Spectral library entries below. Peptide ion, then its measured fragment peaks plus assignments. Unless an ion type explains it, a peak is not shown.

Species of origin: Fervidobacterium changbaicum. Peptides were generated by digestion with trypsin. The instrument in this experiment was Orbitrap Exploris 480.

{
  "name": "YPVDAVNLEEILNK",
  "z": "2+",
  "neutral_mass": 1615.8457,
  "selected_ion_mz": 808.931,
  "MZ": [129.102,130.086,136.076,147.113,233.127,261.121,261.157,312.155,360.193,374.241,383.194,475.219,487.326,745.410,972.540,973.539,1257.669,1356.706],
  "ab": [78.64,23.80,100.00,45.86,47.90,85.96,82.66,44.30,28.63,41.75,28.28,23.97,30.53,37.49,49.94,52.40,90.40,30.19],
  "annotation": ["y1-H2O","y1-NH3","immonium Y","y1","a2","b2","y2","int(PVD)","b3","y3","int(PVDA)","b4","y4","y6","y8","y8 M+1","y11","b12"]
}
Posterior probability: 0.99

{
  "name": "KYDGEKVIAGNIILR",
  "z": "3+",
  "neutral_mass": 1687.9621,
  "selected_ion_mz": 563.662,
  "MZ": [136.075,175.119,271.178,288.203,401.289,514.370,593.254,685.438,721.352,756.471,780.942,802.412,869.559,968.635],
  "ab": [46.00,49.64,14.96,60.26,19.50,11.95,8.96,53.57,35.36,100.00,12.23,14.85,53.49,17.11],
  "annotation": ["immonium Y","y1","y2-NH3","y2","y3","y4","b5","y6","b6","y7","y14²⁺","b7-H2O","y8","y9"]
}
Posterior probability: 0.99